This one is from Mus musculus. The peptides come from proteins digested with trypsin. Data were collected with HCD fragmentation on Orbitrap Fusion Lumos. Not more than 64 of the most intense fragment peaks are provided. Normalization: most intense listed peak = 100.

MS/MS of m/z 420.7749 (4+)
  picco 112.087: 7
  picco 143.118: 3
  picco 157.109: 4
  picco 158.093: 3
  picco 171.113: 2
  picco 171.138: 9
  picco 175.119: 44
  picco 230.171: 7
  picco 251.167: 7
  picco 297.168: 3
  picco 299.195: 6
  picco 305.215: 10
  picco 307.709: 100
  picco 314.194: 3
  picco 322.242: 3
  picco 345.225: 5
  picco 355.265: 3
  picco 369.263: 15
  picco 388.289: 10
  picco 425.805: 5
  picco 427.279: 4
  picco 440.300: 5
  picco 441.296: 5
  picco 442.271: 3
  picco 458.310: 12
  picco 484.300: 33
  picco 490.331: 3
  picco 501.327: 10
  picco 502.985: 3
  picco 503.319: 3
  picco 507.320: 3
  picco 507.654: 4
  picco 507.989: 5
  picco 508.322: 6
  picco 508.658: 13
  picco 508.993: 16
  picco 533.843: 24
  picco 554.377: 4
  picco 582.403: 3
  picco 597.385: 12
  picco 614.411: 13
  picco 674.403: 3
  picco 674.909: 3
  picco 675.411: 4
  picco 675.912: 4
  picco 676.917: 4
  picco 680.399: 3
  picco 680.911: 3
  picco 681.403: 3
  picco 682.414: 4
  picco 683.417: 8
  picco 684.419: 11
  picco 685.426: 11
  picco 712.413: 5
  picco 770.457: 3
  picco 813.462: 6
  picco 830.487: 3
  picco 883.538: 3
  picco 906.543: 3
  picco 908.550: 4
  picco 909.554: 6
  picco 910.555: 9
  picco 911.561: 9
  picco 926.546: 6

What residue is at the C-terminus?
It is arginine (R).

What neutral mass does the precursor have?
From (m/z − 1.00728) × 4 we get 1679.070 Da.

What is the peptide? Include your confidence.
[+304.2071]-K[+304.2071]LTDIGIRR
Posterior probability: 0.99
Competing matches: none in contention

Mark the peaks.
175.119 = y1; 501.327 = y4; 251.167 = y4++; 614.411 = y5; 307.709 = y5++; 830.487 = y7; 369.263 = b1++; 425.805 = b2++; 533.843 = b4++; 157.109 = y1-H2O; 158.093 = y1-NH3; 314.194 = y2-NH3; 427.279 = y3-NH3; 484.300 = y4-NH3; 597.385 = y5-NH3; 299.195 = y5-NH3++; 712.413 = y6-NH3; 813.462 = y7-NH3; 926.546 = y8-NH3; 143.118 = int IG-CO; 171.113 = int IG; 440.300 = int IGIR; 112.087 = imm. R-NH3; 305.215 = tag ion